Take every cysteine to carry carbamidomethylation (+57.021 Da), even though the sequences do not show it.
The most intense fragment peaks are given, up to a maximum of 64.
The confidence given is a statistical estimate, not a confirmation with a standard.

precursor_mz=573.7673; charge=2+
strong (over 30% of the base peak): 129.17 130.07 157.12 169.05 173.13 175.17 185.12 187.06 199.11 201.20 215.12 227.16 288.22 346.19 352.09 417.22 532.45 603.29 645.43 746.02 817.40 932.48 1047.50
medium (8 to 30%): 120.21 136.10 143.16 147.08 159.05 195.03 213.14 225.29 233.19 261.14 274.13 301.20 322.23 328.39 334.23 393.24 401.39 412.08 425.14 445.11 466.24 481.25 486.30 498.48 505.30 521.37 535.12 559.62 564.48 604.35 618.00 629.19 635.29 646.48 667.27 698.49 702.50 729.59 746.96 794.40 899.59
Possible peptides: {"VDDDVADEIR": "secure"}
PTMs: none
Molecular formula: C46H75N13O21
Source protein: D-alanine--D-alanine ligase (ddl, A0QUZ7)
Neutral mass: 1145.520 Da
Fragment annotation: 175.17 -> y1; 288.22 -> y2; 417.22 -> y3; 532.45 -> y4; 603.29 -> y5; 702.50 -> y6; 817.40 -> y7; 932.48 -> y8; 1047.50 -> y9; 215.12 -> b2; 445.11 -> b4; 157.12 -> y1-18; 187.06 -> a2; 604.35 -> y5 13C

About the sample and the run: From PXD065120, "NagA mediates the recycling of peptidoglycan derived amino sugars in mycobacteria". Taxonomy: Mycolicibacterium smegmatis. Sample conditions: material: whole cells; medium: Middlebrook 7H9; time: mid-exponential phase (OD600 0.8); genotype: wild type. The digest was prepared with trypsin. Spectra were acquired on Orbitrap Fusion. The fragment scans are low resolution (about ±0.5 m/z).